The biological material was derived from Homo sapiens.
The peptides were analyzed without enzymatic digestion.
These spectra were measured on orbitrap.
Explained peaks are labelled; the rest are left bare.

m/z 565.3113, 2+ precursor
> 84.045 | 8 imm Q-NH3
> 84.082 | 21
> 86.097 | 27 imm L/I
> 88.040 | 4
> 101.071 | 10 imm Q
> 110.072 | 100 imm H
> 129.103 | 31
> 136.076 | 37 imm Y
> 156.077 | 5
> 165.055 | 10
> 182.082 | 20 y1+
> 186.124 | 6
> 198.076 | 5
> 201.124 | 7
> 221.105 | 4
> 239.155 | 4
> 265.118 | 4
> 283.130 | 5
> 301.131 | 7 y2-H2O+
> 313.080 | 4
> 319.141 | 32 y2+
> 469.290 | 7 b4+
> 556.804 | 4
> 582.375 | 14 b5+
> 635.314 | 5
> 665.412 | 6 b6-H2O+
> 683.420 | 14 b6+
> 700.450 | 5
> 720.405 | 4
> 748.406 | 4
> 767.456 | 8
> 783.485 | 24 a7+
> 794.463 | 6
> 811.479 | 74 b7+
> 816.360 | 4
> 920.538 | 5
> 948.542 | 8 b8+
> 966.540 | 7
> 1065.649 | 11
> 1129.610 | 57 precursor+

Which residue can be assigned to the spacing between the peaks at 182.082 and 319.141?
The distance between the peaks is 137.059, which fits the residue mass of histidine (H), 137.059.

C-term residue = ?
Tyrosine, written Y.

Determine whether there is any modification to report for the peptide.
Negative.

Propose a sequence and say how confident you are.
RQALLTQHY
Confidence: very high, 99%

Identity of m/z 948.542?
Peak m/z 948.542 -> b8+: the first 8 residues (RQALLTQH), charge 1+.